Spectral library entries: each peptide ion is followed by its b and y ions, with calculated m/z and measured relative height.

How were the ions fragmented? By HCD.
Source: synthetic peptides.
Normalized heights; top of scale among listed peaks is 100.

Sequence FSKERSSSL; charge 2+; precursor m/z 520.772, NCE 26
132.102	7	y1
219.134	13	y2
235.108	23	b2
324.677	2	b5 2+
363.203	4	b3
403.722	91	y7 2+
411.709	11	b7 2+
447.238	100	y8 2+
455.225	46	b8 2+
492.245	8	b4
549.299	16	y5
648.346	6	b5
678.342	61	y6
735.378	3	b6
806.437	59	y7
822.410	11	b7
893.469	36	y8
909.442	8	b8

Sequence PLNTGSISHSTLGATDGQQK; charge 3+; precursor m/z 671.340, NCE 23
147.113	6	y1
211.144	29	b2
275.171	3	y2
325.187	14	b3
426.235	5	b4
454.235	8	b9 2+
460.251	10	y4
497.751	10	b10 2+
548.275	18	b11 2+
570.288	3	b6
575.278	8	y5
604.817	11	b12 2+
621.807	6	y12 2+
633.328	5	b13 2+
665.323	100	y13 2+
668.846	8	b14 2+
676.326	8	y6
719.370	8	b15 2+
747.363	12	y7
765.381	9	y15 2+
770.404	6	b8
776.884	12	b16 2+
793.892	20	y16 2+
804.385	45	y8
805.394	16	b17 2+
844.416	19	y17 2+
901.437	75	y18 2+
917.469	11	y9
957.979	20	y19 2+
1018.516	7	y10
1105.548	7	y11

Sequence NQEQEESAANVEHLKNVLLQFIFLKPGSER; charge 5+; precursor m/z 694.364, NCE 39
175.119	25	y1
225.126	2	y6 3+
243.109	28	b2
273.138	7	y5 2+
304.162	2	y2
337.185	5	y6 2+
372.151	13	b3
448.215	8	y4
467.261	9	y8 2+
500.210	6	b4
523.803	8	y9 2+
545.268	100	y5
597.338	8	y10 2+
629.253	6	b5
661.367	5	y11 2+
673.363	30	y6
717.909	8	y12 2+
774.451	4	y13 2+
786.447	23	y7
823.985	3	y14 2+
851.483	3	y22 3+
933.515	33	y8
945.054	3	y16 2+
1046.599	15	y9
1193.668	14	y10
1321.726	8	y11
1434.810	4	y12

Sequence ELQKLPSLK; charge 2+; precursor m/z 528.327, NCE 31
147.113	38	y1
243.134	13	b2
260.197	15	y2
343.234	2	y6 2+
347.229	11	y3
371.193	8	b3
407.263	10	y7 2+
444.282	100	y4
463.805	21	y8 2+
499.287	5	b4
557.366	48	y5
612.372	15	b5
685.461	57	y6
813.519	42	y7
909.540	7	b8
926.603	1	y8